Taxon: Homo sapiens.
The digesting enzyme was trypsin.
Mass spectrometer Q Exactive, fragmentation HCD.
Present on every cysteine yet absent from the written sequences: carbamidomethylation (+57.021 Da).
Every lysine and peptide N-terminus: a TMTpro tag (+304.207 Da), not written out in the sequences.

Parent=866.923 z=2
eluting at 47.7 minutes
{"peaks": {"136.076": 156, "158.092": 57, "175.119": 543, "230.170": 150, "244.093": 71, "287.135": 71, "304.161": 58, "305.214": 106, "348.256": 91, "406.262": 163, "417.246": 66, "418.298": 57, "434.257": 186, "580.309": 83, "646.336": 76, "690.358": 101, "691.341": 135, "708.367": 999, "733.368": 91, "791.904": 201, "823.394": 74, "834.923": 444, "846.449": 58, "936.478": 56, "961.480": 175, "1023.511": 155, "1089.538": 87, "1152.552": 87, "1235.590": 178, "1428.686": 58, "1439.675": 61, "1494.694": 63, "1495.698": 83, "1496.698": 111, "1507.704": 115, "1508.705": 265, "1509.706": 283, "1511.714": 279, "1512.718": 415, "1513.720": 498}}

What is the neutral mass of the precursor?
Subtract 1.00728 from the m/z and multiply the result by 2: 1731.831 Da.

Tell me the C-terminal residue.
Arginine [R].

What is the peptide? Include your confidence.
EM(ox)ESIDQYIER
Estimated confidence: 0.99
Other contenders: none found

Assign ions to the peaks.
  175.119 y1
  304.161 y2
  417.246 y3
  580.309 y4
  708.367 y5
  823.394 y6
  936.478 y7
  1023.511 y8
  1152.552 y9
  434.257 b1
  158.092 y1-NH3
  287.135 y2-NH3
  690.358 y5-H2O
  691.341 y5-NH3
  1235.590 y10-CH4SO
  646.336 b3-CH4SO
  733.368 b4-CH4SO
  846.449 b5-CH4SO
  961.480 b6-CH4SO
  1089.538 b7-CH4SO
  406.262 a1
  834.923 p-CH4SO++
  244.093 internal DQ
  136.076 imm Y
  305.214 tag ion